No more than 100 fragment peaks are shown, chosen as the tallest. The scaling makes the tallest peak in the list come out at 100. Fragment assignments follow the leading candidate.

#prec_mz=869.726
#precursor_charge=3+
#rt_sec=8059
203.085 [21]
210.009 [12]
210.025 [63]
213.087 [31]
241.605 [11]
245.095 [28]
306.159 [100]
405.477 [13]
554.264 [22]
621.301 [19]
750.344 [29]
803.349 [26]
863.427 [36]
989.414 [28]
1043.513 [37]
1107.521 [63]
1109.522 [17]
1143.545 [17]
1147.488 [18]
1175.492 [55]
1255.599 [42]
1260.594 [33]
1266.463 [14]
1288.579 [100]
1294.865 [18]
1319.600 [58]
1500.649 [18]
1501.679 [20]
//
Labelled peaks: 203.085: b2; 213.087: int. PD; 245.095: int. PM(ox); 306.159: y2; 554.264: y9^2; 621.301: y5; 750.344: y6; 863.427: y7; 989.414: b8; 1043.513: y9-CH4SO; 1107.521: y9; 1175.492: b9; 1255.599: y11-CH4SO; 1288.579: b10; 1319.600: y11; 1500.649: b12
Proposed sequence: AMAEERDWWLPDPM(ox)LEVTDMR (99%)
Modified residues: oxidation on M14; Chemical formula: C113H171N29O36S3; Calculated monoisotopic mass: 2606.1604 Da; Cleavages seen: 9 of 20; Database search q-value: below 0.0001; Species: Leishmania tarentolae

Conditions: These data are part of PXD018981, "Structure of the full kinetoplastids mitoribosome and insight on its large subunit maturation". The study's record names Leishmania tarentolae and Trypanosoma cruzi cruzi. Proteins were subjected to digestion with trypsin. The data come from Q Exactive.